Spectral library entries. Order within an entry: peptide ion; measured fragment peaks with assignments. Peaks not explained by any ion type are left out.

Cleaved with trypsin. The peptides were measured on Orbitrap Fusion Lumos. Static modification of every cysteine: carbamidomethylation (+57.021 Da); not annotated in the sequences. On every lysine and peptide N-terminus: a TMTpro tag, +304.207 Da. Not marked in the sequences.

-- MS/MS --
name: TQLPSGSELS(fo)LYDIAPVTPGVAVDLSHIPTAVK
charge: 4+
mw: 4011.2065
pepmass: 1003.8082
               m/z relative abundance         assignment
--------------------------------------------------------
            298.18                113       LPS internal
            392.18                 79   S(fo)LY internal
            451.32                195                 y1
            458.19                 74     PSGSE internal
            534.32                159                 b2
            550.39                 70                 y2
            619.41                 66                 a3
            647.40                999                 b3
            819.52                944                 y5
            831.49                116                 b5
            888.51                 91                 b6
            904.53                365            y15(2+)
            932.61                133                 y6
            955.06                130            y16(2+)
            975.54                110                 b7
           1053.12                517            y18(2+)
           1069.67                 75                 y7
           1088.63                175            y19(2+)
           1104.58                195                 b8
           1156.71                 65                 y8
           1217.67                113                 b9
           1332.69                 86                b10
           1723.87                 69                b13
           1808.05                 65                y15
Match probability: 0.90